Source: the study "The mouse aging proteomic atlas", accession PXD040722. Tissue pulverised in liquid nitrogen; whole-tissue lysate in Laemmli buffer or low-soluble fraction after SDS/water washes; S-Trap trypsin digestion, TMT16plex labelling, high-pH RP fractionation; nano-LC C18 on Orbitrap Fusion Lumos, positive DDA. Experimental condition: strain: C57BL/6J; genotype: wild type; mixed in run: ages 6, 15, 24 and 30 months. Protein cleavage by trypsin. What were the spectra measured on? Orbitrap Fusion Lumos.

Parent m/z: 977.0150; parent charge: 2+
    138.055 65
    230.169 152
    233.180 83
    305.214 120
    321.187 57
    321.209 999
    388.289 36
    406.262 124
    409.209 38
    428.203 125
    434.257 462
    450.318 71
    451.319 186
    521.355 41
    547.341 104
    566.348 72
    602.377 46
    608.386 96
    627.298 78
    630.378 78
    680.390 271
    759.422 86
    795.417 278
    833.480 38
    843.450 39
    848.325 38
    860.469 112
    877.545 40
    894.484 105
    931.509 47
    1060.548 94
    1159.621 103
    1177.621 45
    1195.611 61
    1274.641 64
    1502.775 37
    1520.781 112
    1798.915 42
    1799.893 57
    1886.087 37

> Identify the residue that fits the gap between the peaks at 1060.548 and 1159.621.
Gap: 99.073 | Match: valine (V) | Residue mass: 99.068

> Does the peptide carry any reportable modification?
Yes, this peptide carries a TMTpro tag on the N-terminus and a TMTpro tag on K12.

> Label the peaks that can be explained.
451.32 [y1] | 566.35 [y2] | 680.39 [y3] | 434.26 [b1] | 630.38 [b3] | 759.42 [b4] | 860.47 [b5] | 931.51 [b6] | 1060.55 [b7] | 1159.62 [b8] | 1502.78 [y11-NH3] | 406.26 [a1] | 602.38 [a3] | 627.30 [internal PVETAE] | 305.21 [intact tag]

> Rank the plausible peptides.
{"[TMTpro]-EPVETAEVNNDK[TMTpro]": "90%"}

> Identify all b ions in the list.
b1, b3, b4, b5, b6, b7 and b8.